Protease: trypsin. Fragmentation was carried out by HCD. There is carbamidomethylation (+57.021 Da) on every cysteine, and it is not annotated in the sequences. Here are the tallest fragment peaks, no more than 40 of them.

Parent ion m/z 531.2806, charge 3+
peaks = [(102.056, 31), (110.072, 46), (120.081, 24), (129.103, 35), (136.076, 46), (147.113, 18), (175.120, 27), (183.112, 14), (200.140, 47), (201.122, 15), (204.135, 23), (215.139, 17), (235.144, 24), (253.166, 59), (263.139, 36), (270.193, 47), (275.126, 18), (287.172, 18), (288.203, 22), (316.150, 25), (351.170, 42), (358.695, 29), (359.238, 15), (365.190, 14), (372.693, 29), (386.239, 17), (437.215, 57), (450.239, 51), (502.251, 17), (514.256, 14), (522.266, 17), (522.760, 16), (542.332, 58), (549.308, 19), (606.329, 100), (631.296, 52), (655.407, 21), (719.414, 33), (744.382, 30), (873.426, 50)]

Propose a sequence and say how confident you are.
NLHHELELGVVM[+15.9949]GK
Match confidence: confident, 99%
Runners-up: none

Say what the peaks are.
147.113 -> y1+, 204.135 -> y2+, 351.170 -> y3+, 450.239 -> y4+, 549.308 -> y5+, 606.329 -> y6+, 719.414 -> y7+, 365.190 -> b3+, 502.251 -> b4+, 631.296 -> b5+, 316.150 -> b5++, 744.382 -> b6+, 372.693 -> b6++, 873.426 -> b7+, 437.215 -> b7++, 522.266 -> b9++, 129.103 -> y1-H2O+, 287.172 -> y3-CH4SO+, 386.239 -> y4-CH4SO+, 542.332 -> y6-CH4SO+, 200.140 -> a2+, 275.126 -> internal HH, 102.056 -> imm(E), 110.072 -> imm(H)

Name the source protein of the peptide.
Oxaloacetate tautomerase FAHD1, mitochondrial (FAHD1, Q6P587), residues 64 to 77.

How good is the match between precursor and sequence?
Using the theoretical m/z of 531.2802, one obtains an error of +0.7 ppm.

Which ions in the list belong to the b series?
b3, b4, b5, b6, b7 and b9.